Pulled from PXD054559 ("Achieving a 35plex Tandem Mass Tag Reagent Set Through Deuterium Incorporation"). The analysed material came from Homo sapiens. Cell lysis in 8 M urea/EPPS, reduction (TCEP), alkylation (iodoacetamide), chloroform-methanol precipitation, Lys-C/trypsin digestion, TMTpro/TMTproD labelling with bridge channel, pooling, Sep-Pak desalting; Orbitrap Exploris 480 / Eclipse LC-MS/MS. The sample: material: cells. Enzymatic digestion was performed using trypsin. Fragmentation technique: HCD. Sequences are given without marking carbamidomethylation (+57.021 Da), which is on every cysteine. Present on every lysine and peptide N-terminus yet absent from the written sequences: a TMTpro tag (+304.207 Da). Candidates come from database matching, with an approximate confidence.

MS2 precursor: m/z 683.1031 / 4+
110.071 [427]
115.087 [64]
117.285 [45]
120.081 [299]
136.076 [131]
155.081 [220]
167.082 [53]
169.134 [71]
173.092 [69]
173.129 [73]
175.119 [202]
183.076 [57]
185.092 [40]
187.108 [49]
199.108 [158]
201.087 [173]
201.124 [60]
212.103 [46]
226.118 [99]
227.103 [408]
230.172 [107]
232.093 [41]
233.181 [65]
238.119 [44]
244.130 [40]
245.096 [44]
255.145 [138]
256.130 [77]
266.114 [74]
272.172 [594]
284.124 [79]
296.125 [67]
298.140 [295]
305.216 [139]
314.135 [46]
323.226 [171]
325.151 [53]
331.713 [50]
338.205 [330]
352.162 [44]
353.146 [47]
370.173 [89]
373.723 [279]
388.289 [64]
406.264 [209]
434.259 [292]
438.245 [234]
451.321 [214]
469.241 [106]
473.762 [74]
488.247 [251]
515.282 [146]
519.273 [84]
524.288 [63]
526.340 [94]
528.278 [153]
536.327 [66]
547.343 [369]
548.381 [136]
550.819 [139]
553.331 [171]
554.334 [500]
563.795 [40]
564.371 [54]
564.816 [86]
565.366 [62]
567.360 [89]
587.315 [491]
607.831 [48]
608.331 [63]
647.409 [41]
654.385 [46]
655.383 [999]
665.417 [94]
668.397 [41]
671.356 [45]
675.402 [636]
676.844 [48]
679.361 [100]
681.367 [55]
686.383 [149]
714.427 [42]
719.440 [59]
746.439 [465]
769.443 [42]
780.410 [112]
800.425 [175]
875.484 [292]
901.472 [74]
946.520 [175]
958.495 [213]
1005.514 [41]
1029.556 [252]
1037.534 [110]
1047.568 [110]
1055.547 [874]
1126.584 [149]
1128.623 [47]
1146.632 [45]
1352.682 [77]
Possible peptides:
  ELQAEATVSGSPEAPGTNVVSEPR (prob. 99%)
Matched intensity: 59%; Bonds covered: 19 of 23; Protein: UBX domain-containing protein 6 (UBXN6, Q9BZV1); Residues: 86-109; Stretches of unproven order: S9-S11, P12-E13, S21-E22
Interpreted peaks: 155.081: int PG, 167.082: int SP-H2O, 173.092: int AT, 173.129: int TV-CO, 175.119: y1, 183.076: int AE-H2O, 185.092: int SP, 187.108: int VS, 199.108: int PE-CO, 201.087: int AE, 201.124: int TV, 226.118: int APG, 227.103: int PE, 232.093: int SGS, 238.119: int PGT-H2O, 244.130: int VSG, 255.145: y2-NH3, 256.130: int PGT, 272.172: y2, 296.125: int SPE-H2O, 298.140: int PEA, 305.216: cleaved tag, 314.135: int SPE, 370.173: int PGTN, 406.264: a1, 434.259: b1, 469.241: int PGTNV, 488.247: y4, 519.273: y10-H2O^2, 528.278: y10^2, 547.343: b2, 563.795: y11^2, 587.315: y5, 647.409: a3, 675.402: b3, 676.844: y13^2, 686.383: y6, 746.439: b4, 800.425: y7, 875.484: b5, 901.472: y8, 946.520: b6, 958.495: y9, 1029.556: b7-H2O, 1037.534: y10-H2O, 1047.568: b7, 1055.547: y10, 1126.584: y11, 1128.623: b8-H2O, 1146.632: b8, 1352.682: y13